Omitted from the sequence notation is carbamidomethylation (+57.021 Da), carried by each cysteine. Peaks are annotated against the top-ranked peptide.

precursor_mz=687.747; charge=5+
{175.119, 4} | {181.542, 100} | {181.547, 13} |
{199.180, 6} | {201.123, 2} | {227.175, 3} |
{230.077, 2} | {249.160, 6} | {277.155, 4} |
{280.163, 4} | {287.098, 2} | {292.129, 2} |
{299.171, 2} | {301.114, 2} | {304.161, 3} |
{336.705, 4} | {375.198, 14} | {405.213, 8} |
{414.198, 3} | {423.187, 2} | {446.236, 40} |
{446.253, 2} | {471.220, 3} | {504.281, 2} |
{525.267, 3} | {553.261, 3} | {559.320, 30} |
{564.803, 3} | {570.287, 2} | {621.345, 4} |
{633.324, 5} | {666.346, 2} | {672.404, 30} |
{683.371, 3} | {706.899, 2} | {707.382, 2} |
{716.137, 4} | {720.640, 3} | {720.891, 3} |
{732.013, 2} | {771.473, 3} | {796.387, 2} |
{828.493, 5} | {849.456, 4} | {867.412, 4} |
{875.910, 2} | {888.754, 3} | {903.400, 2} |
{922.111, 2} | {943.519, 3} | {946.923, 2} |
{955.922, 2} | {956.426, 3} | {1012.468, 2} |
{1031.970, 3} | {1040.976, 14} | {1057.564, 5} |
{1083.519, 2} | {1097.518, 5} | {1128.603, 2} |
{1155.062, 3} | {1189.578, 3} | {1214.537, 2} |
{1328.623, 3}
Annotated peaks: 175.12 = y1 +R | 304.16 = y2 +E | 375.20 = y3 +A | 446.24 = y4 +A | 559.32 = y5 +L | 280.16 = y5²⁺ | 672.40 = y6 +L | 336.71 = y6²⁺ | 771.47 = y7 +V | 828.49 = y8 +G | 943.52 = y9 +D | 1057.56 = y10 +N | 1128.60 = y11 +A | 564.80 = y11²⁺ | 621.35 = y12²⁺ +L | 277.16 = b2 +LY | 405.21 = b3 +Q | 504.28 = b4 +V | 633.32 = b5 +E | 796.39 = b6 +Y | 1214.54 = b10 | 875.91 = b16²⁺ | 955.92 = b17²⁺ +C | 1012.47 = b18²⁺ +L | 1040.98 = b19²⁺ +G | 1097.52 = b20²⁺ +I | 1189.58 = b22²⁺ +LA | 946.92 = b17-H2O²⁺ | 1031.97 = b19-H2O²⁺ | 249.16 = a2 | 199.18 = internal IL-CO | 227.18 = internal IL | 230.08 = internal ND | 287.10 = internal NDG | 292.13 = internal YQ | 299.17 = internal LAN | 301.11 = internal AND | 414.20 = internal LAND | 956.43 = b17²⁺ 13C
Potential peptides: {"LYQVEYAM(+15.99)EAIGHAGTCLGILANDGVLLAAER": "very high"}
Modified residues: oxidation on M8 | Molecular formula: C150H240N40O48S2 | Monoisotopic mass: 3433.7010 Da | Cleavages seen: 22 of 31 | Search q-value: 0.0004 | Source protein: Proteasome subunit alpha type-4 (PSMA4, P25789) | Location: 18-49 | Order not shown by the fragments: L1-Y2, A7-A10, I11-T16

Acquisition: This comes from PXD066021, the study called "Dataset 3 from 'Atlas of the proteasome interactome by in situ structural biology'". Sample organism: Homo sapiens. Recorded for this sample: strain: HCT116; material: cells; genotype: RPN11 biotin-TEV tagged knock-in; treatment: in situ SDA UV crosslinking. The protein sample was treated with trypsin for digestion. MS instrument: Orbitrap Eclipse.